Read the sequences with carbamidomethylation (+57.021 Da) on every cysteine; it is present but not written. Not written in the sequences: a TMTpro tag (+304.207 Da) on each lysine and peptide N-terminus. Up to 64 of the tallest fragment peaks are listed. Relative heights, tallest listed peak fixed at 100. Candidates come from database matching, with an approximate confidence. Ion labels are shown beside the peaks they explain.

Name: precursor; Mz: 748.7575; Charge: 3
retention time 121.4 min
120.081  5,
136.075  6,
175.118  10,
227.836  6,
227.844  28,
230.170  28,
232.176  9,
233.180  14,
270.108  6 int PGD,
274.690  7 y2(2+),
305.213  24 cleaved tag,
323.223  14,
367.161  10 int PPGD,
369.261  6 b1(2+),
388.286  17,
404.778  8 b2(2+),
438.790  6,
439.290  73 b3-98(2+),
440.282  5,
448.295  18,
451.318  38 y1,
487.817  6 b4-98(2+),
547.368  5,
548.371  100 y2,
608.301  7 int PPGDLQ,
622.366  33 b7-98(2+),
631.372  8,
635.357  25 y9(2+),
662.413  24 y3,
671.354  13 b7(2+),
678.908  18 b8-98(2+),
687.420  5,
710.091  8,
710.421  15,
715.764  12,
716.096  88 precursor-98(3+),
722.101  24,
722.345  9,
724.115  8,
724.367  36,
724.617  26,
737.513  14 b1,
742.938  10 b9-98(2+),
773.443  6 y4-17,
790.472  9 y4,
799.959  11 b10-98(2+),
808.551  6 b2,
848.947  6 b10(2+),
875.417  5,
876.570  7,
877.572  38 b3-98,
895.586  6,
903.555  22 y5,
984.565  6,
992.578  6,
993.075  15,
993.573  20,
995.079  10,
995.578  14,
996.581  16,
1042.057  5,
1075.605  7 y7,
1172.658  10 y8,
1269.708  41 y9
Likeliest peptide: KAS[+79.9663]PPGDLQNPK
Est. probability: 99%
PTMs: phosphorylation on S3 | Molecular formula: C78[13C]21H166N19[15N]6O30P | Theoretical neutral mass: 2243.2497 Da | Precursor error: +0.4 ppm | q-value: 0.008 | Organism: Homo sapiens | Observed mass: 2243.251 Da | Order not shown by the fragments: G6-D7

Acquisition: Source species: Homo sapiens. Sample conditions: method: TMTpro 18-plex, Orbitrap HCD MS2. For digestion, trypsin was used. Fragmentation was carried out by HCD.